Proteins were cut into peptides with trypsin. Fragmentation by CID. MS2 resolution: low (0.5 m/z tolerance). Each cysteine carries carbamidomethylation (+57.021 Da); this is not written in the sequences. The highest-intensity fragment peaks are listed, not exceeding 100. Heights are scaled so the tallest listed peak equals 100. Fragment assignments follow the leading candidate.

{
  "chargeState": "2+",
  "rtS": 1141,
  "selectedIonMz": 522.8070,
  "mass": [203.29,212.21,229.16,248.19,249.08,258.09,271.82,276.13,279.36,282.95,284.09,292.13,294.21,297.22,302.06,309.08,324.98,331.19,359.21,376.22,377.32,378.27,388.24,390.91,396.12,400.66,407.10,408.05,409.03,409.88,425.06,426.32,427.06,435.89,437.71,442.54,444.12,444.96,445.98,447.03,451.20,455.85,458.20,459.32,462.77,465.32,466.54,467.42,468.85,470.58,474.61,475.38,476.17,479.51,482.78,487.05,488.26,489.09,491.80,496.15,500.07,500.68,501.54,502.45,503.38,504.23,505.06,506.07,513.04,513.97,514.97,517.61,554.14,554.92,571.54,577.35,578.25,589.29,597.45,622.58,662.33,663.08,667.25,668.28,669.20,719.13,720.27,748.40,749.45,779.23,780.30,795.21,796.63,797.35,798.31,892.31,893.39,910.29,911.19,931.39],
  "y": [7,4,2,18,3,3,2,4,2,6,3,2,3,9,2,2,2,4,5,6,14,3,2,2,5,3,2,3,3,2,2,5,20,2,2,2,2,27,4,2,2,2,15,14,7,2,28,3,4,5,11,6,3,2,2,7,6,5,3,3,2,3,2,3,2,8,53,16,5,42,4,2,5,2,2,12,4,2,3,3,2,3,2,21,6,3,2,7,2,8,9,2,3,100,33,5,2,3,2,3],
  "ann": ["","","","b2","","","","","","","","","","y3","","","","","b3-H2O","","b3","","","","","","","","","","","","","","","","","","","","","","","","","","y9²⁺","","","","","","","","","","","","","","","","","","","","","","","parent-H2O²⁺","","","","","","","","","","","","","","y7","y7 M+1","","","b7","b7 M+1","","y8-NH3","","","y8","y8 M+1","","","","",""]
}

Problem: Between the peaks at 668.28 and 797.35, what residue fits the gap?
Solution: Measured gap 129.07 versus residue mass 129.04: a match to glutamate (E).

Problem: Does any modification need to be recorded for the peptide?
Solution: Yes. Mods: a heavy SILAC label on K2 and a heavy SILAC label on K10.

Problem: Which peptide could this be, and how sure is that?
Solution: IK(+6.02)ENSAVGSK(+6.02)
Conf.: 0.99

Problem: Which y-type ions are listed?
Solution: y3, y7, y8 and y9.